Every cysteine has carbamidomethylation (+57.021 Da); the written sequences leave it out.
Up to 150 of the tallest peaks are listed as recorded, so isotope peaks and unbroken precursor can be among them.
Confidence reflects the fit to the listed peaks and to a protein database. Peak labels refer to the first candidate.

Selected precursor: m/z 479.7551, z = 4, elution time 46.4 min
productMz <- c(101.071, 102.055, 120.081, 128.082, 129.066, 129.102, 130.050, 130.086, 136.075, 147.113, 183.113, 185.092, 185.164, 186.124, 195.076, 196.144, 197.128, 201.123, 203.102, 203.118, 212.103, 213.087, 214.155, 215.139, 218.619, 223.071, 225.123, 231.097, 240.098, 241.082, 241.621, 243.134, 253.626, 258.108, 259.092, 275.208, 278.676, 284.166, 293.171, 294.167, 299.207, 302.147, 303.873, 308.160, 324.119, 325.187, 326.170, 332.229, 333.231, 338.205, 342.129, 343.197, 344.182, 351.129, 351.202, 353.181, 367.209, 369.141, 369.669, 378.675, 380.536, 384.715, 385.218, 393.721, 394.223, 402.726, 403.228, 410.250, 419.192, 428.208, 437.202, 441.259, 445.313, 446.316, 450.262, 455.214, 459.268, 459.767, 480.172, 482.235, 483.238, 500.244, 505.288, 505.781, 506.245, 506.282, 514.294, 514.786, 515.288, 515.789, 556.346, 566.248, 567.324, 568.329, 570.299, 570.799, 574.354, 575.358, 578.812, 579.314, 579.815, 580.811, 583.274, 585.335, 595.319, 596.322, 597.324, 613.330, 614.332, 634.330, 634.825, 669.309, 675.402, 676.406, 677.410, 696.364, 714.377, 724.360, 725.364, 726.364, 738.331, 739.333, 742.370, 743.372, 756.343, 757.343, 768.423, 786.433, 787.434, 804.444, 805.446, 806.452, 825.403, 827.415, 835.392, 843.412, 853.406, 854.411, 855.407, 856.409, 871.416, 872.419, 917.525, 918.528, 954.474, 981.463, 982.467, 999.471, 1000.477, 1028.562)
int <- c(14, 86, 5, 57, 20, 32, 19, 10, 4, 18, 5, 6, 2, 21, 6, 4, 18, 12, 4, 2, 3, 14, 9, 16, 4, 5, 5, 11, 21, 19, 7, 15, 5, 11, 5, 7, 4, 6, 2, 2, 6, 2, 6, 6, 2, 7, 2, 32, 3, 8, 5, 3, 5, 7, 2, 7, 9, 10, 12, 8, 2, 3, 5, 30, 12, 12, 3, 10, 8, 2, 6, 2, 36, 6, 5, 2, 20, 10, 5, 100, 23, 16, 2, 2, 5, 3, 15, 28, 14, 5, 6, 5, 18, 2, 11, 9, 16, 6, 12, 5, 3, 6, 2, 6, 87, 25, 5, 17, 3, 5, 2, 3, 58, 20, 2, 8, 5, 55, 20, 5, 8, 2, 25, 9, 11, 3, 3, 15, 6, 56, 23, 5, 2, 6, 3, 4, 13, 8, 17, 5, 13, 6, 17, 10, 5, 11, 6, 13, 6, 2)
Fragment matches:
- 147.11: y1
- 275.21: y2
- 332.23: y3
- 445.31: y4
- 574.35: y5
- 675.40: y6
- 338.21: y6^2
- 804.44: y7
- 402.73: y7^2
- 917.53: y8
- 459.27: y8^2
- 385.22: b3
- 500.24: b4
- 613.33: b5
- 742.37: b6
- 871.42: b7
- 999.47: b8
- 129.10: y1-18
- 130.09: y1-17
- 556.35: y5-18
- 278.68: y5-18^2
- 786.43: y7-18
- 393.72: y7-18^2
- 450.26: y8-18^2
- 1028.56: y9-17
- 514.29: y9-18^2
- 514.79: y9-17^2
- 578.81: y10-18^2
- 367.21: b3-18
- 482.24: b4-18
- 241.62: b4-18^2
- 595.32: b5-18
- 724.36: b6-18
- 853.41: b7-18
- 981.46: b8-18
- 102.06: a1
- 201.12: a2
- 585.34: a5
- 714.38: a6
- 186.12: internal GK
- 203.10: internal ET-28
- 213.09: internal ET-18
- 215.14: internal LE-28
- 225.12: internal LE-18
- 231.10: internal ET
- 240.10: internal EQ-18
- 241.08: internal EE-18
- 243.13: internal LE
- 258.11: internal EQ
- 259.09: internal EE
- 299.21: internal LGK
- 326.17: internal IET-18
- 344.18: internal IET
- 101.07: Imm-Q
- 333.23: y3+i
- 394.22: y7-18^2+i
- 403.23: y7^2+i
- 446.32: y4+i
- 459.77: y8^2+i
- 483.24: b4-18+i
- 515.29: y9-17^2+i
- 515.79: y9-17^2+2i
- 575.36: y5+i
- 579.31: y10-18^2+i
- 579.82: y10-18^2+2i
- 596.32: b5-18+i
- 597.32: b5-18+2i
- 614.33: b5+i
- 676.41: y6+i
- 677.41: y6+2i
- 725.36: b6-18+i
- 726.36: b6-18+2i
- 743.37: b6+i
- 787.43: y7-18+i
- 805.45: y7+i
- 806.45: y7+2i
- 854.41: b7-18+i
- 872.42: b7+i
- 918.53: y8+i
- 982.47: b8-18+i
- 1000.48: b8+i
Proposed sequence: EVRDLEEQIETELGKK
How sure: near certain
Other possibilities: none
PTMs: none | Calculated mass: 1914.9898 Da | Precursor error: +0.8 ppm | Intensity explained: 75% | Bonds covered: 13 of 15 | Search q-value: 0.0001 | Neutral mass: 1914.991 Da | Residues the ladder does not order: E1-R3

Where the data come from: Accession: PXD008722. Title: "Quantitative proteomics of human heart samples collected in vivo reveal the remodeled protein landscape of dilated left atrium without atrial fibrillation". The sample was taken from Homo sapiens. The sample: material: right atrium biopsy; clinical group: mitral valve regurgitation; fraction: 8. Peptides were produced with trypsin as the protease. These are HCD spectra acquired on Q Exactive.